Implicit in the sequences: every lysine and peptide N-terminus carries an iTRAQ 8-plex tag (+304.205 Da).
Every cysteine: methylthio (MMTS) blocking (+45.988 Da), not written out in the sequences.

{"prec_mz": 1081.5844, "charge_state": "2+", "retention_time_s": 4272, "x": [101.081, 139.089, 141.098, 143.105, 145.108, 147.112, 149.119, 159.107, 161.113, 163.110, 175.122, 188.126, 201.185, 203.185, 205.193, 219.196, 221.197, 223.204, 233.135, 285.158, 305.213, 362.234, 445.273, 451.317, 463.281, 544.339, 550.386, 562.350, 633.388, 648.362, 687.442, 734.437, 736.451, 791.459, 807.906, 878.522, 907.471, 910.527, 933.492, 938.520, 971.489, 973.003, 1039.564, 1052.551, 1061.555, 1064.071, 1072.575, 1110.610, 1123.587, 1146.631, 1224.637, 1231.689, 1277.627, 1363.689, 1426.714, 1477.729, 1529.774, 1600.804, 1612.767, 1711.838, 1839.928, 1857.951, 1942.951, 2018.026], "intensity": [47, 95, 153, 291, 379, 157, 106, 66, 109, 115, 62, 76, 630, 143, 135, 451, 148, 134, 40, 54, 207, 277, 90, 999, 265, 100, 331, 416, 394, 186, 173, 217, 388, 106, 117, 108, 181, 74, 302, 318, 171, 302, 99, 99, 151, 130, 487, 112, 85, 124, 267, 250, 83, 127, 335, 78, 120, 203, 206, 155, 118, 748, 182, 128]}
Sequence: GTVATGFTANSDGEVK (confidence 99%)
PTMs: only the fixed ones; Elemental formula: C79[13C]14H152N24[15N]2O32; Calculated monoisotopic mass: 2161.1476 Da; Share of listed intensity explained: 47%; Bond coverage: 13 of 15; Order taken from the database: S11-D12, G13-E14
Labelled peaks: [(451.317, "y1"), (550.386, "y2"), (736.451, "y4"), (1052.551, "y7"), (1123.587, "y8"), (1529.774, "y12"), (1600.804, "y13"), (362.234, "b1"), (463.281, "b2"), (562.350, "b3"), (633.388, "b4"), (734.437, "b5"), (791.459, "b6"), (938.520, "b7"), (1039.564, "b8"), (1110.610, "b9"), (1224.637, "b10"), (1426.714, "b12"), (1612.767, "b14"), (1711.838, "b15"), (445.273, "b2-18"), (544.339, "b3-18"), (910.527, "a7"), (1072.575, "precursor-18^2"), (305.213, "whole tag")]

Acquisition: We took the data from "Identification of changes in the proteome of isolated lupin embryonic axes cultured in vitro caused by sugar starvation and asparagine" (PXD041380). Species in the dataset: Lupinus albus and Lupinus mutabilis. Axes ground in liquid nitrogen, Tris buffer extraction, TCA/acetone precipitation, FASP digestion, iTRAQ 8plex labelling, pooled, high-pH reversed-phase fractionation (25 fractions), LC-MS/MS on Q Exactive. The sample: material: embryonic axes; time: 96 h in vitro culture; medium: Heller medium. Cleavage enzyme: trypsin. Data were collected on Q Exactive.